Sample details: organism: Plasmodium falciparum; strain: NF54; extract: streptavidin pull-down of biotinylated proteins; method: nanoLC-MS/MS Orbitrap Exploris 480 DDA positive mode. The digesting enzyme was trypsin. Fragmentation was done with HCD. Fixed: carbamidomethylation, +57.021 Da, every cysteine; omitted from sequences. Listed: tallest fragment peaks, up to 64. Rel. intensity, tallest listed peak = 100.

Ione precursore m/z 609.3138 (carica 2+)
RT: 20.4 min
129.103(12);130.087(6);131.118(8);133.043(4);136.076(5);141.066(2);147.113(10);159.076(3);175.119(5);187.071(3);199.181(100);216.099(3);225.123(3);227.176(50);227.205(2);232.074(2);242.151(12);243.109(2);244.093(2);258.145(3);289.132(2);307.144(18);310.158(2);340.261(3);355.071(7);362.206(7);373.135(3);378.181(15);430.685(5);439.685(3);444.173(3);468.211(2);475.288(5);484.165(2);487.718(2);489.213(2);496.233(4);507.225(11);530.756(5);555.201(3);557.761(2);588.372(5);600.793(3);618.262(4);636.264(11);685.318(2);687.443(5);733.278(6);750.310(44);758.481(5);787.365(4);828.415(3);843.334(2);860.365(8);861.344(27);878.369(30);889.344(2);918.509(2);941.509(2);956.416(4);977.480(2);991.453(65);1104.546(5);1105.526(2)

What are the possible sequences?
LIIQNEEACK, 99%

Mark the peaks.
y1-H2O = 129.10; y1-NH3 = 130.09; Imm-C(cam) = 133.04; y1 = 147.11; a2 = 199.18; internal NE-CO = 216.10; b2 = 227.18; internal AC = 232.07; internal IQ = 242.15; internal QN = 243.11; internal NE = 244.09; y2-H2O = 289.13; y2 = 307.14; b3 = 340.26; internal NEE = 373.14; y3 = 378.18; y7-H2O++ = 430.69; y7++ = 439.69; internal NEEA = 444.17; y8-NH3++ = 487.72; y4-H2O = 489.21; y8++ = 496.23; y4 = 507.23; y5-H2O = 618.26; y5 = 636.26; y6-NH3 = 733.28; y6 = 750.31; y7-H2O = 860.37; y7-NH3 = 861.34; y7 = 878.37; y8 = 991.45; y9 = 1104.55